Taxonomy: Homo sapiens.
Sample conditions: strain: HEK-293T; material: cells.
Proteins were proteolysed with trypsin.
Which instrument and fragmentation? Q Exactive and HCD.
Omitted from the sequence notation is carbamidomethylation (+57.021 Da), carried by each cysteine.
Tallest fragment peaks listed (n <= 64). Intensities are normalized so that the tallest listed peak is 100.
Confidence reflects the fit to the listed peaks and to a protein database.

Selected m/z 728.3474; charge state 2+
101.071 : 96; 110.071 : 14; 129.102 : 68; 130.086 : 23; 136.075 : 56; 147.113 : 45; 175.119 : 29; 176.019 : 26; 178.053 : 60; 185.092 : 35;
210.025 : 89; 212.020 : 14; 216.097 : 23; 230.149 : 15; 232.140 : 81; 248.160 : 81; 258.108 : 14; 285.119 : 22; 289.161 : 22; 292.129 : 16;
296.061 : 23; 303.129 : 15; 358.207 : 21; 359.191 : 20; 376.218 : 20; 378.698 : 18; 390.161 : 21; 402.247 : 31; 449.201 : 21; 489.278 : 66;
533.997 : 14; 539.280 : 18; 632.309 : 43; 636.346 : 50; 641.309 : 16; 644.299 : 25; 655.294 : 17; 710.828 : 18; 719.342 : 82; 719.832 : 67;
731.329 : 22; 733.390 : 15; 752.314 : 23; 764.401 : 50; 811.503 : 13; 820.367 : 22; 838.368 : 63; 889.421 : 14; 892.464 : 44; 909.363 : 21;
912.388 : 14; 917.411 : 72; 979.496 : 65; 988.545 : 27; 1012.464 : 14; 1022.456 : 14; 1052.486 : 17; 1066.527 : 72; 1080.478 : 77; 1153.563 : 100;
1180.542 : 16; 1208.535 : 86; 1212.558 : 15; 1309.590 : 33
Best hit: SRAEAESWYQTK
Reliability: high, 90%
Monoisotopic mass: 1454.6790 Da
Precursor mass error: +0.9 ppm
Intensity explained: 44%
Residues the ladder does not order: S1-R2, A3-E4, A5-E6
Annotated peaks: 101.071 = immonium Q; 129.102 = y1-H2O; 130.086 = y1-NH3; 136.075 = immonium Y; 147.113 = y1; 230.149 = y2-H2O; 248.160 = y2; 358.207 = y3-H2O; 359.191 = y3-NH3; 376.218 = y3; 539.280 = y4; 644.299 = b6; 655.294 = b11^2+; 719.342 = parent-H2O^2+; 719.832 = parent-NH3^2+; 731.329 = b7; 889.421 = a8; 917.411 = b8; 1012.464 = y8; 1052.486 = a9; 1080.478 = b9; 1180.542 = a10; 1208.535 = b10; 1212.558 = y10; 1309.590 = b11